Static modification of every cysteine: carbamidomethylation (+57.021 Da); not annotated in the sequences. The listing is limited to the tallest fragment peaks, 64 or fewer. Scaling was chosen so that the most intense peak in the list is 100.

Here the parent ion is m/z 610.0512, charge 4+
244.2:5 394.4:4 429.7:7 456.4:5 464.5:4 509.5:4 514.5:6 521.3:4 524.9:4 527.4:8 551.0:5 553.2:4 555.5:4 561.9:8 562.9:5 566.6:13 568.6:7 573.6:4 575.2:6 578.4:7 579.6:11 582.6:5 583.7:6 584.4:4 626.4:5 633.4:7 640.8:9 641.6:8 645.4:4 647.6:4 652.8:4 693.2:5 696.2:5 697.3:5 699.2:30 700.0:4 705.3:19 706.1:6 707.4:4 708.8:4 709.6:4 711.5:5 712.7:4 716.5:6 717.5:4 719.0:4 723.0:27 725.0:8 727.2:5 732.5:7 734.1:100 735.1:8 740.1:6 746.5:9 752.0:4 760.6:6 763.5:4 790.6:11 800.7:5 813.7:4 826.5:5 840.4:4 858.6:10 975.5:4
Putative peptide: TGLAPEFAALGESGSSSSKTSTHSK [confident]
Modified residues: none
Chemical formula: C102H165N29O40
Monoisotopic mass: 2436.1769 Da
Error: -0.5 ppm
Matched intensity: 46%
Cleavages seen: 7 of 24
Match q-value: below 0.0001
Residues the ladder does not order: T1-L3, P5-F7, S13-K25
Assignments: 244.2 = a3 | 579.6 = b12^2+ | 640.8 = y13^2+ | 699.2 = y21^3+ | 705.3 = y14^2+ | 716.5 = b7 | 723.0 = y22^3+ | 725.0 = y15-H2O^2+ | 734.1 = y15^2+ | 790.6 = y16^2+ | 840.4 = b9-H2O | 858.6 = b9

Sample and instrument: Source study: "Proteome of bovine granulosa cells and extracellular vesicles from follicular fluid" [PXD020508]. organism=Bos taurus. Experimental condition: material: follicular fluid extracellular vesicles; setting: small antral follicles 3-6 mm; extract: SDS-PAGE 10 bands, in-gel trypsin digest. The protein sample was treated with trypsin for digestion. MS/MS acquired on LTQ Orbitrap Velos. Fragment m/z values are accurate only to about 0.5.